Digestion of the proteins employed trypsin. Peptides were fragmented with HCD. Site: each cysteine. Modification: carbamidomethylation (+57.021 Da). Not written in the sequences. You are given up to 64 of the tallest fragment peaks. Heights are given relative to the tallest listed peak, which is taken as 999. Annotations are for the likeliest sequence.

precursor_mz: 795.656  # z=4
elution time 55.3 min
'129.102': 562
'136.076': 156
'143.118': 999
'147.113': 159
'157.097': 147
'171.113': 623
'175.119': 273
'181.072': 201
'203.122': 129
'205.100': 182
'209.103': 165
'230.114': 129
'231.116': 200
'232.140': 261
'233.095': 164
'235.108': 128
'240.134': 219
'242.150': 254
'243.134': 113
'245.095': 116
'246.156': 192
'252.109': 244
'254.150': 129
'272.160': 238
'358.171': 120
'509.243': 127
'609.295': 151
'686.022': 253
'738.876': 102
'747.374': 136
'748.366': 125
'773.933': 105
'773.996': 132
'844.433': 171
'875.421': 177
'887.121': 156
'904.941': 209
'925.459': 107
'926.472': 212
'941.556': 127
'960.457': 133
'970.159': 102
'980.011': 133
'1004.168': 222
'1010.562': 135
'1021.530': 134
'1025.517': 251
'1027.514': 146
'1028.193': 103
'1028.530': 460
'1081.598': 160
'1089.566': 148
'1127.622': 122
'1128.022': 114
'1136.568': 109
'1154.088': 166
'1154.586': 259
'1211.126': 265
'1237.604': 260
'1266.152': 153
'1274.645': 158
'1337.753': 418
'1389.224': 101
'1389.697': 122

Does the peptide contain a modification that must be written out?
Modifications to report: none.

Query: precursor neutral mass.
3178.595 Da. Working: subtract the proton mass 1.00728 from the m/z, then multiply by 4.

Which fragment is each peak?
147.11,y1
1021.53,y8
1136.57,y9
1237.60,y10
747.37,y12++
904.94,y14++
1025.52,y16++
1089.57,y17++
1154.09,y18++
1274.65,y20++
1389.22,y22++
926.47,y22+++
970.16,y23+++
1027.51,y25+++
171.11,b2
272.16,b3
129.10,y1-H2O
738.88,y12-NH3++
960.46,y15-NH3++
1266.15,y20-NH3++
254.15,b3-H2O
143.12,a2
358.17,internal-TQQ
1154.59,y18++ 13C

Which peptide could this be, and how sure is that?
VATMTQQLEKLQWEQKTDEERLAFEK - 99%

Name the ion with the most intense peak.
The peak at m/z 143.118 belongs to a2, i.e. the first 2 residues (VA), charge 1+, minus CO.

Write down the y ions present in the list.
y1, y8, y9, y10, y12, y14, y16, y17, y18, y20, y22, y23 and y25.